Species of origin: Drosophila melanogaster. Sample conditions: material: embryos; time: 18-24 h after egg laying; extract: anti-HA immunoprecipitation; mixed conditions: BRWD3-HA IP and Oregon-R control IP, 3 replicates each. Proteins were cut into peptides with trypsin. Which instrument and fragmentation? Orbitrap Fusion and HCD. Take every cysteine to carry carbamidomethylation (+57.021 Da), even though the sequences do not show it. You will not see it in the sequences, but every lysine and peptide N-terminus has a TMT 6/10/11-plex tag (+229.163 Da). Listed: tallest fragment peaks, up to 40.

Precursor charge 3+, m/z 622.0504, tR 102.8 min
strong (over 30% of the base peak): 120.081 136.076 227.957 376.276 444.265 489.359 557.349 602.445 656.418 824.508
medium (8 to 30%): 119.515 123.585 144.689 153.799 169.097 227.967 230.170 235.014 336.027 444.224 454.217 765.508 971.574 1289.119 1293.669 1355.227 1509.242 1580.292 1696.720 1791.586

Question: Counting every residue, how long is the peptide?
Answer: 12 residues long.

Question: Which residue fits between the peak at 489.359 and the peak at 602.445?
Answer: The observed gap, 113.086, agrees with the residue mass of leucine or isoleucine (L/I), 113.084.

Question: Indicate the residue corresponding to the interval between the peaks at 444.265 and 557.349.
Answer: The difference is 113.084, which corresponds to leucine or isoleucine (L/I), residue mass 113.084.

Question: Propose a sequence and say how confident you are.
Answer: VDLVPAFQYLLK (firm, 99%)

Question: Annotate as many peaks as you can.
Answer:
120.081,imm F
136.076,imm Y
169.097,internal PA
230.170,tag ion
376.276,y1
444.224,internal PAFQ
444.265,b2
489.359,y2
557.349,b3
602.445,y3
656.418,b4
765.508,y4
824.508,b6
971.574,b7

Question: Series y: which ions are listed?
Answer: y1, y2, y3 and y4.